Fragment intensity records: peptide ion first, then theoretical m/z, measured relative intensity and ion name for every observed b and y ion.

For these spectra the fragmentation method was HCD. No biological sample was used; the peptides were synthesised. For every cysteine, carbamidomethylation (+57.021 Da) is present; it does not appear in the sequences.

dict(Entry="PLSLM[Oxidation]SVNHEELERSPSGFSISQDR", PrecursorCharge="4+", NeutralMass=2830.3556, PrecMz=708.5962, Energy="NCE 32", masses=np.array([175.119, 211.144, 290.146, 298.176, 353.180, 411.260, 418.204, 489.239, 498.253, 505.237, 547.267, 558.296, 562.774, 569.948, 580.286, 618.321, 645.328, 658.649, 668.834, 683.837, 696.663, 705.353, 729.686, 733.355, 758.696, 789.897, 807.708, 845.403, 848.080, 852.421, 854.418, 858.439, 874.414, 909.442, 912.108, 918.940, 987.469, 990.478, 1044.491, 1093.527, 1094.025, 1137.541, 1180.559, 1211.059]), heights=np.array([388, 528, 18, 202, 32, 41, 25, 20, 101, 258, 48, 53, 98, 27, 39, 159, 61, 182, 121, 35, 81, 184, 59, 172, 156, 234, 301, 292, 73, 44, 469, 96, 999, 63, 357, 440, 219, 41, 299, 95, 95, 195, 60, 72]), ion=["y1", "b2", "y2", "b3", "y6(2+)", "b4", "y3", "y13(3+)", "b9(2+)", "y4", "y10(2+)", "b5", "b10(2+)", "y15(3+)", "b15(3+)", "y5", "b6", "y17(3+)", "y12(2+)", "b12(2+)", "y18(3+)", "y6", "y19(3+)", "y13(2+)", "y20(3+)", "y14(2+)", "y21(3+)", "y22(3+)", "b23(3+)", "y7", "y15(2+)", "b8", "y23(3+)", "y8", "y24(3+)", "y16(2+)", "y17(2+)", "b18(2+)", "y18(2+)", "y10", "y19(2+)", "y20(2+)", "y11", "y21(2+)"])

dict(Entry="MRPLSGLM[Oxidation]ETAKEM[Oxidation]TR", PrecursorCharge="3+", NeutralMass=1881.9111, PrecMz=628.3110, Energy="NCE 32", masses=np.array([175.119, 288.149, 340.673, 376.192, 378.215, 423.202, 426.716, 451.733, 491.237, 516.254, 552.245, 564.755, 566.778, 585.318, 602.297, 642.339, 680.340, 693.324, 751.377, 755.423, 798.392, 852.424, 902.459, 981.467, 1031.501, 1203.586]), heights=np.array([453, 539, 242, 315, 184, 173, 503, 398, 160, 121, 518, 144, 123, 122, 155, 659, 616, 116, 507, 999, 440, 521, 251, 296, 127, 78]), ion=["y1", "b2", "y5(2+)", "y6(2+)", "b7(2+)", "y3", "y7(2+)", "b8(2+)", "y8(2+)", "b9(2+)", "y4", "y9(2+)", "b10(2+)", "b5", "b11(2+)", "b6", "y5", "y12(2+)", "y6", "b7", "y14(2+)", "y7", "b8", "y8", "b9", "b11"])

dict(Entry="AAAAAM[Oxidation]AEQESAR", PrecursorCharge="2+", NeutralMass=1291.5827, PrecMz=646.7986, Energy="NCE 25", masses=np.array([143.081, 175.119, 214.119, 246.156, 285.156, 333.188, 356.193, 462.231, 469.206, 503.228, 504.724, 540.243, 574.265, 575.761, 590.289, 611.280, 703.308, 719.332, 790.369, 831.367, 937.404, 960.409, 1008.441, 1047.441, 1079.479, 1118.478, 1150.516]), heights=np.array([275, 131, 742, 122, 785, 266, 515, 267, 191, 396, 350, 461, 243, 922, 399, 122, 147, 592, 995, 94, 999, 88, 949, 35, 314, 16, 115]), ion=["b2", "y1", "b3", "y2", "b4", "y3", "b5", "y4", "y8(2+)", "b6", "y9(2+)", "y10(2+)", "b7", "y11(2+)", "y5", "y12(2+)", "b8", "y6", "y7", "b9", "y8", "b10", "y9", "b11", "y10", "b12", "y11"])

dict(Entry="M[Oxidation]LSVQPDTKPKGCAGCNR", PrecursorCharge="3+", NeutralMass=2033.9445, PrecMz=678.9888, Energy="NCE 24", masses=np.array([261.127, 348.159, 510.229, 575.286, 624.800, 730.840, 794.870, 844.404, 887.920, 888.413, 944.462, 1019.451]), heights=np.array([290, 43, 63, 117, 281, 858, 357, 379, 999, 690, 50, 67]), ion=["b2", "b3", "y9(2+)", "b5", "y11(2+)", "y13(2+)", "y14(2+)", "y15(2+)", "y16(2+)", "b8", "y17(2+)", "y9"])

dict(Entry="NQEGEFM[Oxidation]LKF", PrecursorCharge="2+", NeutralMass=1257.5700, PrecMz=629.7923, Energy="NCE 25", masses=np.array([166.086, 243.109, 294.181, 372.151, 407.265, 547.253, 701.369, 887.433, 1016.476, 1093.498]), heights=np.array([999, 331, 131, 165, 100, 499, 177, 527, 426, 424]), ion=["y1", "b2", "y2", "b3", "y3", "b9(2+)", "y5", "y7", "y8", "b9"])

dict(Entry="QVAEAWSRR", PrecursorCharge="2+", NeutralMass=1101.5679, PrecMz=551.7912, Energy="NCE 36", masses=np.array([175.119, 228.134, 299.171, 302.669, 331.220, 338.188, 402.709, 418.252, 428.214, 438.228, 464.735, 487.762, 499.251, 604.331, 675.369, 804.411, 875.448, 928.464]), heights=np.array([999, 356, 155, 73, 31, 466, 72, 73, 35, 241, 36, 188, 27, 158, 258, 150, 509, 193]), ion=["y1", "b2", "b3", "y4(2+)", "y2", "y5(2+)", "y6(2+)", "y3", "b4", "y7(2+)", "b8(2+)", "y8(2+)", "b5", "y4", "y5", "y6", "y7", "b8"])

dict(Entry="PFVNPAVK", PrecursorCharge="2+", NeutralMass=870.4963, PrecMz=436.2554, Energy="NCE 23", masses=np.array([147.113, 245.128, 246.181, 344.197, 387.729, 414.271, 458.240, 528.314, 555.293, 626.330, 627.382, 725.398, 774.451]), heights=np.array([217, 557, 82, 98, 25, 137, 115, 208, 31, 106, 999, 94, 593]), ion=["y1", "b2", "y2", "b3", "y7(2+)", "y4", "b4", "y5", "b5", "b6", "y6", "b7", "y7"])

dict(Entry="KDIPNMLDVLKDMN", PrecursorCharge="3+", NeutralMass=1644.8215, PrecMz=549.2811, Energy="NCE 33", masses=np.array([133.061, 284.658, 310.657, 357.213, 379.128, 454.266, 507.223, 568.309, 620.307, 645.315, 699.349, 701.857, 719.376, 812.433, 834.403, 927.460, 947.487, 1026.529]), heights=np.array([629, 54, 44, 444, 35, 88, 587, 999, 592, 143, 973, 66, 251, 72, 601, 266, 62, 101]), ion=["y1", "b5(2+)", "y5(2+)", "b3", "y3", "b4", "y4", "b5", "y5", "y11(2+)", "b6", "y12(2+)", "y6", "b7", "y7", "b8", "y8", "b9"])